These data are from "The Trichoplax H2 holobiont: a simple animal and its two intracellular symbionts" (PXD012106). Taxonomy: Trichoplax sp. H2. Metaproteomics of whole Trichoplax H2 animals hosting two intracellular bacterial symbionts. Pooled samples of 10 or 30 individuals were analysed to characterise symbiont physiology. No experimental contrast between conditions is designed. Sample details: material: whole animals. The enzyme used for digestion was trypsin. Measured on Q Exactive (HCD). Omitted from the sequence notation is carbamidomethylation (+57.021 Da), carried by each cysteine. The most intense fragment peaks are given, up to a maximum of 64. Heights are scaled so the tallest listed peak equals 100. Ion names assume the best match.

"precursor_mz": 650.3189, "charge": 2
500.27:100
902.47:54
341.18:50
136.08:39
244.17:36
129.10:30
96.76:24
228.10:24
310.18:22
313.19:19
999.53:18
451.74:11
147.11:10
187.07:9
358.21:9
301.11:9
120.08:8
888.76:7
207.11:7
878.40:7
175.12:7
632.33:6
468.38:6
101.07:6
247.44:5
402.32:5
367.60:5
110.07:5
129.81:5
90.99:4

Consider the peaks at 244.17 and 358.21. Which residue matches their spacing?
Observed difference: 114.04. Matching residue: asparagine (N). Residue mass: 114.04.

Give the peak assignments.
y1 +K (147.11) | y2 +P (244.17) | y3 +N (358.21) | y8 (902.47) | y8^2 (451.74) | y9 +P (999.53) | y9^2 (500.27) | b2 +AD (187.07) | b3 +N (301.11) | y1-H2O (129.10) | y3-NH3 (341.18) | immonium F (120.08)

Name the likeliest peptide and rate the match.
  ADNPPSNFVNPK (prob. 99%)

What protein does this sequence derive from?
Uncharacterized protein (TRIADDRAFT_61913, B3SCB6, Trichoplax adhaerens), residues 109 to 120.